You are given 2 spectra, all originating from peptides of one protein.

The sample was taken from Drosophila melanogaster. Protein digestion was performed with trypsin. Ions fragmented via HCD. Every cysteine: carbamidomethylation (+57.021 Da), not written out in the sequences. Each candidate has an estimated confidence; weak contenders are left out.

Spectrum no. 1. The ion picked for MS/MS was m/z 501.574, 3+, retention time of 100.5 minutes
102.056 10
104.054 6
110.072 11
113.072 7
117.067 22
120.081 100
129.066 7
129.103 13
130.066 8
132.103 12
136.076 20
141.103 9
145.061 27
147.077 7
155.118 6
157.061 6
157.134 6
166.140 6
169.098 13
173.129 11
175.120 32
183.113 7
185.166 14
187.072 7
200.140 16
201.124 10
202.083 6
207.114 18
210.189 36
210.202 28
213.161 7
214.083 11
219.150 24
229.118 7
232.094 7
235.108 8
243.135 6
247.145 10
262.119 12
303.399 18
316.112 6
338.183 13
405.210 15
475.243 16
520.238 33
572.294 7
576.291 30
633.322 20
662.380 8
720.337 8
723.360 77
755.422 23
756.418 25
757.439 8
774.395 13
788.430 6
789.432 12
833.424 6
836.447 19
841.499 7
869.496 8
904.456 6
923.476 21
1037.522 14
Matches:
- SGSSFNSIFTHYR (firm)
Peak assignments:
* 175.120 = y(1)
* 338.183 = y(2)
* 475.243 = y(3)
* 576.291 = y(4)
* 723.360 = y(5)
* 836.447 = y(6)
* 923.476 = y(7)
* 1037.522 = y(8)
* 145.061 = b(2)
* 232.094 = b(3)
* 214.083 = b(3)-H2O
* 117.067 = a(2)
* 173.129 = internal SI-CO
* 183.113 = internal SI-H2O
* 201.124 = internal SI
* 202.083 = internal NS
* 207.114 = internal SF-CO
* 235.108 = internal SF
* 262.119 = internal FN
* 110.072 = imm H
* 120.081 = imm F
* 136.076 = imm Y

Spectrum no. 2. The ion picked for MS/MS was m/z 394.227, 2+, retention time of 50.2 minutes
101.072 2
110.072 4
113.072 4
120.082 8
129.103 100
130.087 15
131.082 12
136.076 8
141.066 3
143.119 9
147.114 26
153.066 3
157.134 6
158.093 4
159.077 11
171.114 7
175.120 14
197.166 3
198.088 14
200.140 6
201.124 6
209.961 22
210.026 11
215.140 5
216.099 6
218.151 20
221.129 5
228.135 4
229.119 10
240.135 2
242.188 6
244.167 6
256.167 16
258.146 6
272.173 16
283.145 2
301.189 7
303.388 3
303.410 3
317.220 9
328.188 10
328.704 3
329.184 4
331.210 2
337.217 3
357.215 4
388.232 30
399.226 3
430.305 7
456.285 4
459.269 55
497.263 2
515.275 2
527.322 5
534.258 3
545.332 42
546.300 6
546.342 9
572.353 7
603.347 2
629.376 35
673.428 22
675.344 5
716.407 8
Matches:
- ASGLAGGVR (firm)
Peak assignments:
* 175.120 = y(1)
* 331.210 = y(3)
* 388.232 = y(4)
* 459.269 = y(5)
* 572.353 = y(6)
* 629.376 = y(7)
* 716.407 = y(8)
* 159.077 = b(2)
* 216.099 = b(3)
* 329.184 = b(4)
* 158.093 = y(1)-NH3
* 141.066 = b(2)-H2O
* 198.088 = b(3)-H2O
* 131.082 = a(2)
* 301.189 = a(4)
* 240.135 = internal SGL-H2O
* 258.146 = internal SGL

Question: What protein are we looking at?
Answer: Ferrochelatase, mitochondrial (FeCh, Q9V9S8).

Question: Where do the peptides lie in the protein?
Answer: ASGLAGGVR (12-20), SGSSFNSIFTHYR (159-171).

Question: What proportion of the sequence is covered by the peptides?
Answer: covered=22; length=384 residues; coverage=6%